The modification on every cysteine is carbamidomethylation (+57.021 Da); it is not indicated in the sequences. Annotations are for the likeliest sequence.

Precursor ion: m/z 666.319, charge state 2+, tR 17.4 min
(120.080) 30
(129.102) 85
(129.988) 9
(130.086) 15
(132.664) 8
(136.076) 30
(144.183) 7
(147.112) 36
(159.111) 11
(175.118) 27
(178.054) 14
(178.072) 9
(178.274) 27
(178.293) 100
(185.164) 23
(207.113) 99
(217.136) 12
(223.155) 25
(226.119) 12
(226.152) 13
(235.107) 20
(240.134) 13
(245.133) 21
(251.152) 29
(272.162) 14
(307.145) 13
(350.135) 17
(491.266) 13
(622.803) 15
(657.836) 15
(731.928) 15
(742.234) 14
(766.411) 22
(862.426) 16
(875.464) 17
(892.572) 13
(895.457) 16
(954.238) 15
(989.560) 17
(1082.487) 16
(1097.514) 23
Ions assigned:
120.08  imm F
129.10  y1-H2O
130.09  y1-NH3
147.11  y1
207.11  a2
235.11  b2
307.15  y2
350.14  b3
491.27  y4
622.80  y10++
895.46  y7
1097.51  y9
What it could be:
* SFDSEFKLACK, probability 99%
Molecular formula: C59H90N14O19S; Matched intensity: 40%; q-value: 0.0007; Source protein: Cytoplasmic dynein 1 heavy chain 1 (Dync1h1, Q9JHU4); Organism: Mus musculus; Precursor neutral mass: 1330.623 Da

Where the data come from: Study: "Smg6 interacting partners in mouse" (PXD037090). Source organism: Mus musculus. The study asks how the NMD endonuclease SMG6 acts in male germ cells and whether it links to the chromatoid body and the piRNA pathway. Testis lysates from adult mice were immunoprecipitated with anti-SMG6, anti-SMG7 or rabbit IgG control, and the bound proteins were identified by mass spectrometry. Recorded for this sample: material: chromatoid body from testis; genotype: control (Smg6 floxed, Ngn3-Cre negative); extract: DDX4 immunoprecipitation (chromatoid body isolation). Protease: trypsin. Fragmentation was carried out by HCD, with LTQ Orbitrap Elite as the instrument.